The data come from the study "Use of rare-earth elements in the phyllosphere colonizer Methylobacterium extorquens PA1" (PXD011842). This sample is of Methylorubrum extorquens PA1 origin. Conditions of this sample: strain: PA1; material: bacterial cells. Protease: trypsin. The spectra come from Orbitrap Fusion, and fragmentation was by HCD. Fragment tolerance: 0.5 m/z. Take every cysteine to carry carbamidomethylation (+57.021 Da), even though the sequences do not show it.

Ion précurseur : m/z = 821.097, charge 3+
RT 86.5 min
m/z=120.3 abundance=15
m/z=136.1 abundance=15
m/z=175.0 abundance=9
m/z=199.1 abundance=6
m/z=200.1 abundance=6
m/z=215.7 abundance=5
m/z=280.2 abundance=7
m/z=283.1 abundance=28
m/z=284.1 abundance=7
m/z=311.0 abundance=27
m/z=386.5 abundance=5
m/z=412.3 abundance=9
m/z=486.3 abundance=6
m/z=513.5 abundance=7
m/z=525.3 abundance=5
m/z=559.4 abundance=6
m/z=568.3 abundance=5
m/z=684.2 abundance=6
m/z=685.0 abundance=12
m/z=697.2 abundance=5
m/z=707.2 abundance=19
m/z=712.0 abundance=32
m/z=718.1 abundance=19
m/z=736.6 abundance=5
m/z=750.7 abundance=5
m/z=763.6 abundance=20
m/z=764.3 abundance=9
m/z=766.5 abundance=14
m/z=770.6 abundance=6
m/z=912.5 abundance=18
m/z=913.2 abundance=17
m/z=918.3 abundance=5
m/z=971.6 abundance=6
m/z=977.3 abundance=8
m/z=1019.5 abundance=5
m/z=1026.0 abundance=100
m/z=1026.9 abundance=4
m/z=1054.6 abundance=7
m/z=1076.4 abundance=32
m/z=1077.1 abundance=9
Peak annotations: immonium Y = 136.1 | y1 = 175.0 | y3 2+ = 215.7 | y4 2+ = 280.2 | a2 = 283.1 | b2 = 311.0 | y8 2+ = 486.3 | y4 = 559.4 | y19 3+ = 684.2 | y13 2+ = 707.2 | y20-H2O 3+ = 712.0 | y20 3+ = 718.1 | y14 2+ = 763.6 | y17 2+ = 912.5 | b8-H2O = 918.3 | y8 = 971.6 | y18 2+ = 977.3 | y19 2+ = 1026.0 | y20 2+ = 1076.4
Top candidate: FYTPENAILVVAGDVTPDEVRR
Posterior probability: 99%
Close rivals: none in contention
Elemental formula: C110H173N29O35; Calculated mass: 2460.2649 Da; Cleavages seen: 10 of 21